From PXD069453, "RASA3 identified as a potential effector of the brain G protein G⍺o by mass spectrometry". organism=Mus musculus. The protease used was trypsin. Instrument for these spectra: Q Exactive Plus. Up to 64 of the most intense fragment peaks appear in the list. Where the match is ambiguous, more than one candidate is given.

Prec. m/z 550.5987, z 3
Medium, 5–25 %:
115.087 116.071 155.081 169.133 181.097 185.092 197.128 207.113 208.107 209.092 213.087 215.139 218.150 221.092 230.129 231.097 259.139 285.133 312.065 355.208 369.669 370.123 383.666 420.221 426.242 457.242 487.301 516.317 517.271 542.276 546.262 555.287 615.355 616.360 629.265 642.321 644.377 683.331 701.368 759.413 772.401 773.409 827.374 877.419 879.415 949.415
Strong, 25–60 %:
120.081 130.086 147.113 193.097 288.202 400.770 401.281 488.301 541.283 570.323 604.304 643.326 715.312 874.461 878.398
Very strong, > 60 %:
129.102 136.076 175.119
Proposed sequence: KAAADLMAYC[+57.0215]EAHAK (confidence 0.99)
Calculated monoisotopic mass: 1648.7701 Da
Mass error: +2.5 ppm
Explained intensity: 31%
Bond coverage: 10 of 14
From protein: Guanine nucleotide-binding protein G(I)/G(S)/G(O) subunit gamma-2 (Gng2, P63213)
Organism: Mus musculus
Peaks accounted for:
129.102: y1-H2O+
130.086: y1-NH3+
136.076: immonium Y
147.113: y1+
218.150: y2+
355.208: y3+
426.242: y4+
457.242: b5+
555.287: y5+
570.323: b6+
701.368: b7+
715.312: y6+
772.401: b8+
878.398: y7+
949.415: y8+